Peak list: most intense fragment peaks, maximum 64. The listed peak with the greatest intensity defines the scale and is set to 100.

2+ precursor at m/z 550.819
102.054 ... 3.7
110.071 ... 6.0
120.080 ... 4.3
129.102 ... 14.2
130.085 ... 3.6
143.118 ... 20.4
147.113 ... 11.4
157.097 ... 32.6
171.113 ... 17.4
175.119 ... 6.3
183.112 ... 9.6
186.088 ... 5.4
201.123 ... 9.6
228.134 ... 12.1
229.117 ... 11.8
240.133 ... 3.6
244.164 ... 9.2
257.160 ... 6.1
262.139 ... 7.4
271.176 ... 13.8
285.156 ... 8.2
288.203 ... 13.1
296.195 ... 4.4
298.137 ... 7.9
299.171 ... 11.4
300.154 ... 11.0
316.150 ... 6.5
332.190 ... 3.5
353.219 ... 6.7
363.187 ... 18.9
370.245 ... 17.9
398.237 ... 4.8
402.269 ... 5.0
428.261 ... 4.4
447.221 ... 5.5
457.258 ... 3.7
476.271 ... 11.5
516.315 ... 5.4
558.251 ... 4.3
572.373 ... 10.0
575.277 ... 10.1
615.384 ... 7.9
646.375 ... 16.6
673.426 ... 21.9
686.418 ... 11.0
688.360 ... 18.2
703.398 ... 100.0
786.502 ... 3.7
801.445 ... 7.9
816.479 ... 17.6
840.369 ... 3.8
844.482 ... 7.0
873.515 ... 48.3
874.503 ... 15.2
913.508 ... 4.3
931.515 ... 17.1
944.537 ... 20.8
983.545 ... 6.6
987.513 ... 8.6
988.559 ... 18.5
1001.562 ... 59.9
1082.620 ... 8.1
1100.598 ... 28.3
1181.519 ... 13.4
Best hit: VGAGLGGLLTDK
Assignment confidence: high, 99%
Close rivals: none
Modified residues: none
Molecular formula: C48H85N13O16
Bonds covered: 10 of 11
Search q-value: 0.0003
Measured neutral mass: 1099.623 Da
Residues whose order the peaks leave open: G7-L8
Fragment matches:
129.102 → a2
130.085 → y1-NH3
143.118 → int(GL-CO)
147.113 → y1
157.097 → b2
171.113 → int(GL)
186.088 → int(GAG)
228.134 → b3
257.160 → a4
262.139 → y2
285.156 → b4
299.171 → int(GAGL)
363.187 → y3
370.245 → a5
398.237 → b5
476.271 → y4
646.375 → y6
703.398 → y7
816.479 → y8
944.537 → y10
983.545 → y11-H2O
1001.562 → y11

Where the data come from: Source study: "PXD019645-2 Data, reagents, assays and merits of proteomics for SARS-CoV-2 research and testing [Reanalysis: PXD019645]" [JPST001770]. The protein sample was treated with trypsin for digestion. Data were collected on Orbitrap Fusion Lumos.